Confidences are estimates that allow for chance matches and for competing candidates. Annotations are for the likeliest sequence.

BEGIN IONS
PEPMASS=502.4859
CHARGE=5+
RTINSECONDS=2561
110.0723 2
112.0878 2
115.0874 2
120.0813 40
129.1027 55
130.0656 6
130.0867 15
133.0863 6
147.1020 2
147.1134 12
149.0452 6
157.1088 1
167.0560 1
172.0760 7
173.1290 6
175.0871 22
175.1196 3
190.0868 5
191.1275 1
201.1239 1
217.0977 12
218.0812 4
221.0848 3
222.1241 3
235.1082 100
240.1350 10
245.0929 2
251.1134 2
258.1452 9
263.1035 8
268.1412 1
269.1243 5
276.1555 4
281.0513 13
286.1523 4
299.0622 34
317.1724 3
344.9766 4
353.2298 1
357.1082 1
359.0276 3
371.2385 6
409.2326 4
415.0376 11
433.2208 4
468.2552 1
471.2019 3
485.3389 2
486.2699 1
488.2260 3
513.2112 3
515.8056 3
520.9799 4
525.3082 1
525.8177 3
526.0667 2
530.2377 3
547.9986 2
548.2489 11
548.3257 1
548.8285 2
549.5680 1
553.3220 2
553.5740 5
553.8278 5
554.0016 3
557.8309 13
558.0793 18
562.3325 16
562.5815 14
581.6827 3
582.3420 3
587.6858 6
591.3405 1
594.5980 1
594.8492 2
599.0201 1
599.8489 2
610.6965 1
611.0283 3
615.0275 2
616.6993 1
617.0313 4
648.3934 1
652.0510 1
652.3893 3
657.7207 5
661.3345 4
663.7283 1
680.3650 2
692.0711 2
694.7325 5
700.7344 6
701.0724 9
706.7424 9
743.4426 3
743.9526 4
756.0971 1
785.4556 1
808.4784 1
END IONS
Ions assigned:
| m/z | ion |
|---|---|
| 147.1134 | y1 |
| 276.1555 | y2 |
| 680.3650 | y5 |
| 520.9799 | y12+++ |
| 554.0016 | y13+++ |
| 587.6858 | y14+++ |
| 616.6993 | y15+++ |
| 263.1035 | b2 |
| 548.2489 | b4 |
| 661.3345 | b5 |
| 129.1027 | y1-H2O |
| 130.0867 | y1-NH3 |
| 258.1452 | y2-H2O |
| 515.8056 | y8-H2O++ |
| 245.0929 | b2-H2O |
| 530.2377 | b4-H2O |
| 235.1082 | a2 |
| 433.2208 | internal FER |
| 486.2699 | internal ERIS |
| 112.0878 | imm(R-NH3) |
| 120.0813 | imm(F) |
Possible peptides:
- DFERISTVVRKEVIRFEKEK	90%
PTMs: none
Mass error: +2.8 ppm
Source protein: Sorting nexin-1 (SNX1, Q13596)

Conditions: In terms of species, the sample is from Homo sapiens. The peptides come from proteins digested with trypsin. Fragmentation was carried out by HCD.